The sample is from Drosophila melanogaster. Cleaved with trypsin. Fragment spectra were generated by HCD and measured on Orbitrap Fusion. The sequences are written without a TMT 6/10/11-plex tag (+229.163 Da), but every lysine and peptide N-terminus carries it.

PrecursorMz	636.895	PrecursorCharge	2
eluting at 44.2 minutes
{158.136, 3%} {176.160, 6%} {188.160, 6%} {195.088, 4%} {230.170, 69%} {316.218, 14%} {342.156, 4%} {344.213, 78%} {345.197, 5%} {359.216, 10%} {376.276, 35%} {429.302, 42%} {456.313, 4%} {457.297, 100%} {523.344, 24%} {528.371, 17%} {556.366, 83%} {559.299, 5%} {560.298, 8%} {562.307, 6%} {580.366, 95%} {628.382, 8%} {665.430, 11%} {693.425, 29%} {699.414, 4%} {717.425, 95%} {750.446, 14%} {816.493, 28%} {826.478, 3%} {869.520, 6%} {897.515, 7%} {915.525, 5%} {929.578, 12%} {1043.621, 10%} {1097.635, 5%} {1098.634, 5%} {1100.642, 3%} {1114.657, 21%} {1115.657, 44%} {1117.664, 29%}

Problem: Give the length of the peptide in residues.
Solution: It has 7 residues.

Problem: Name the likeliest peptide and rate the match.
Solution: NLVHGFK
Confidence: 0.99

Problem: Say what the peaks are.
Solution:
  457.297 b(2)
  717.425 y(4)
  580.366 y(3)
  556.366 b(3)
  344.213 b(1)
  230.170 tag ion
  429.302 a(2)
  376.276 y(1)
  693.425 b(4)
  816.493 y(5)
  523.344 y(2)
  528.371 a(3)
  316.218 a(1)
  750.446 b(5)
  929.578 y(6)
  665.430 a(4)
  359.216 y(4)++
  628.382 precursor-NH3++
  897.515 b(6)
  869.520 a(6)
  195.088 internal HG
  342.156 internal HGF
  699.414 y(4)-H2O

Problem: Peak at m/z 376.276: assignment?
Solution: Ion: y(1). m/z: 376.276. Corresponds to the last residue (K), charge 1+.

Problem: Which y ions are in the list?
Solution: y1, y2, y3, y4, y5 and y6.

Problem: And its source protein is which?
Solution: Phosphate carrier protein, mitochondrial (Mpcp2, Q9XZE4), residues 99 to 105.

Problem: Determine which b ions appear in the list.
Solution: b1, b2, b3, b4, b5 and b6.